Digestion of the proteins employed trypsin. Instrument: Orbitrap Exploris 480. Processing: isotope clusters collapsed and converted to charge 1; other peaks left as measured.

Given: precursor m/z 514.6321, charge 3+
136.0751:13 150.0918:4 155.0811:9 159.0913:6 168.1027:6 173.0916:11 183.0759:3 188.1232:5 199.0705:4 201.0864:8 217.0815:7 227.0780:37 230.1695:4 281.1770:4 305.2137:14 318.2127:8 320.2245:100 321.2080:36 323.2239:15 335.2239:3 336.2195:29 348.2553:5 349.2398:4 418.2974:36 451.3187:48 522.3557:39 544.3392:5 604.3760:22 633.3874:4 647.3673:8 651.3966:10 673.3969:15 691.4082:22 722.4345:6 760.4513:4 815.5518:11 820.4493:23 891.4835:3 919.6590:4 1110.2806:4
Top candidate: (tmtpro)-LWSEAEAK(tmtpro)
Confidence: 0.99
Elemental formula: C58[13C]14H114N12[15N]4O20
Theoretical neutral mass: 1540.8746 Da
Measured neutral mass: 1540.874 Da
Ions assigned:
mz,ion
451.3187,y1
522.3557,y2
418.2974,b1
820.4493,b4
691.4082,b3
604.3760,b2
673.3969,b3-H2O
305.2137,intact tag
651.3966,y3
159.0913,immonium W
722.4345,y4
633.3874,y3-H2O
891.4835,b5